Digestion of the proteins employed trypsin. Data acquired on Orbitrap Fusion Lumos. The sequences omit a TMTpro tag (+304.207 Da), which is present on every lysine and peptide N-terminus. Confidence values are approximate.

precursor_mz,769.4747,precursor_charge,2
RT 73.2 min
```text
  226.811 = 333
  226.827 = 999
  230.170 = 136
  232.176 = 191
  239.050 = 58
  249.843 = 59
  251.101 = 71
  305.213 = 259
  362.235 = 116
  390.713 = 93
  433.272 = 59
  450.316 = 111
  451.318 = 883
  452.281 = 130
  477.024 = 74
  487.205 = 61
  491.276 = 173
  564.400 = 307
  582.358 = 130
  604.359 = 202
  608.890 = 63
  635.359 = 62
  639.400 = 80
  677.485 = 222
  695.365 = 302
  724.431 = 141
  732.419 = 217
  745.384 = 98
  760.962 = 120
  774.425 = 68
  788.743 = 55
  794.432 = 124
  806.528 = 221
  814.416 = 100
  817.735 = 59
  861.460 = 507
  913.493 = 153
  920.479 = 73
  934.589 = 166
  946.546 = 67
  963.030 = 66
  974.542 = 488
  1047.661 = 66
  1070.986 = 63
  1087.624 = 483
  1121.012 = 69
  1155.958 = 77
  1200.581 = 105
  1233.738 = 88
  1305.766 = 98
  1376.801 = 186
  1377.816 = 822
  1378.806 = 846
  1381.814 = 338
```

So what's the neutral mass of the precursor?
1536.935 Da. Working: subtract the proton mass 1.00728 from the m/z, then multiply by 2.

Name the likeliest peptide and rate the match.
1. GELQQ(+0.98)LIK, probability 99%

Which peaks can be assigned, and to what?
* 305.213 = intact tag
* 362.235 = b1
* 451.318 = y1
* 491.276 = b2
* 564.400 = y2
* 604.359 = b3
* 677.485 = y3
* 732.419 = b4
* 760.962 = p-NH3^2+
* 806.528 = y4
* 861.460 = b5
* 934.589 = y5
* 946.546 = a6
* 974.542 = b6
* 1047.661 = y6
* 1087.624 = b7

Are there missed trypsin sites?
Zero missed sites.

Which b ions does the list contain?
b1, b2, b3, b4, b5, b6 and b7.